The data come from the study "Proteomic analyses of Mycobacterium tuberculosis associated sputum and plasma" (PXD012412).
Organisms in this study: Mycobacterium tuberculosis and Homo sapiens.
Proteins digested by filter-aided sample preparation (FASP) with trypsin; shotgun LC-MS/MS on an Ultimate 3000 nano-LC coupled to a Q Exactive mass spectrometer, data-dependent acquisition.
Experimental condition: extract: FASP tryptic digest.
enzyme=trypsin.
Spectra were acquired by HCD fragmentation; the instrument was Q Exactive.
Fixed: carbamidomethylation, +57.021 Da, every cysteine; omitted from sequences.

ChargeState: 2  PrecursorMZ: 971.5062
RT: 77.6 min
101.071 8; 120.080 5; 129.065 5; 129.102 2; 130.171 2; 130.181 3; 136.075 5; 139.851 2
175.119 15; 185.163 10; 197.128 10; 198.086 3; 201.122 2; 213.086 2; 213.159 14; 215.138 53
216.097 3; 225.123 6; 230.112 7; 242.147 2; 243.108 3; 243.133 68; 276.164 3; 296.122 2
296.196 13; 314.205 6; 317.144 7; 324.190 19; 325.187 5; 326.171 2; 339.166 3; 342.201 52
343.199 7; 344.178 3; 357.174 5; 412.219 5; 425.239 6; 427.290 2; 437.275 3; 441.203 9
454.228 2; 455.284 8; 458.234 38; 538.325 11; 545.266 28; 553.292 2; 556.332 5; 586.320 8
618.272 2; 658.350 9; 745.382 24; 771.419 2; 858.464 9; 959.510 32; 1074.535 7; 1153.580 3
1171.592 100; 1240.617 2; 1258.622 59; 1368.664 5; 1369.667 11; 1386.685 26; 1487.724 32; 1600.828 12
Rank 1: EIVMTQSPPTLSLSPGER, good
Mods: none; Elemental formula: C83H140N22O29S; Mass error: +5.2 ppm; Explained intensity: 51%; Bonds covered: 9 of 17; Observed mass: 1940.998 Da
Fragment matches: 175.119 [y_1], 458.234 [y_4], 545.266 [y_5], 658.350 [y_6], 745.382 [y_7], 858.464 [y_8], 959.510 [y_9], 243.133 [b_2], 342.201 [b_3], 441.203 [y_4-NH3], 225.123 [b_2-H2O], 324.190 [b_3-H2O], 215.138 [a_2], 314.205 [a_3], 185.163 [int. IV-CO], 198.086 [int. QS-H2O], 201.122 [int. LS], 213.159 [int. IV], 216.097 [int. QS], 230.112 [int. TQ], 317.144 [int. TQS], 101.071 [immonium Q]